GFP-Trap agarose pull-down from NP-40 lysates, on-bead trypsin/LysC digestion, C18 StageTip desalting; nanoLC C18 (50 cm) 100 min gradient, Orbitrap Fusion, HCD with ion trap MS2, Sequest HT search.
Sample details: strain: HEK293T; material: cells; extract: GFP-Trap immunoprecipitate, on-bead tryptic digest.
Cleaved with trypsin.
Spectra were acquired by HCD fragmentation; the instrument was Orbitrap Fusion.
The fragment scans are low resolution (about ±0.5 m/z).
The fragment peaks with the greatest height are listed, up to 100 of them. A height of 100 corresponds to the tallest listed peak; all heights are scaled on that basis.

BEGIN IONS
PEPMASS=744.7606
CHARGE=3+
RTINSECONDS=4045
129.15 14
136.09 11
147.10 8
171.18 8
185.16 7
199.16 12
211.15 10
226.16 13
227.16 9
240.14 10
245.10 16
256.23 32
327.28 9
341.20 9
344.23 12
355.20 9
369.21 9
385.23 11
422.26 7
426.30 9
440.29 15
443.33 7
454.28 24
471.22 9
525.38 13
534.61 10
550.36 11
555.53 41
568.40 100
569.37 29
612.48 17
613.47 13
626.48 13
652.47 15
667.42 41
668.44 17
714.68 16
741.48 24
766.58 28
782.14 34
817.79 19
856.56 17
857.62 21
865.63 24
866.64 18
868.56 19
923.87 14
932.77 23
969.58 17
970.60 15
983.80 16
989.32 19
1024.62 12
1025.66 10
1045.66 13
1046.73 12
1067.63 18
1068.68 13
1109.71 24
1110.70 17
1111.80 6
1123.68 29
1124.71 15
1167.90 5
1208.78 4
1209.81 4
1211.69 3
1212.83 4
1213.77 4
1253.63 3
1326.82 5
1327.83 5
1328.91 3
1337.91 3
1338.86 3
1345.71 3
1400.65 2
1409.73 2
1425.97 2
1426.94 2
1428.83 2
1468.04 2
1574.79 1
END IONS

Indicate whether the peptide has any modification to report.
Yes: oxidation on M13.

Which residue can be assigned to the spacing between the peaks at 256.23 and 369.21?
The gap is 112.98, which matches leucine or isoleucine (L/I), residue mass 113.08.

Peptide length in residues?
Length: 22 residues.

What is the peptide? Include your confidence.
AAILETAPKEVPM(ox)VVVPPVGAK (confident, 99%)

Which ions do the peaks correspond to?
y1-H2O: 129.15
y1: 147.10
b4++: 185.16
b3: 256.23
b4: 369.21
y5-NH3: 454.28
y5: 471.22
y6-H2O: 550.36
y11++: 555.53
y6: 568.40
y6 13C: 569.37
b7-H2O: 652.47
y7: 667.42
y7 13C: 668.44
y8: 766.58
y15++: 782.14
y16++: 817.79
y9: 865.63
y18++: 932.77
y19++: 989.32
b10: 1024.62
b10 13C: 1025.66
y20++: 1045.66
y11: 1109.71
y11 13C: 1110.70
b11: 1123.68
b11 13C: 1124.71
y12: 1208.78
y13: 1337.91
y13 13C: 1338.86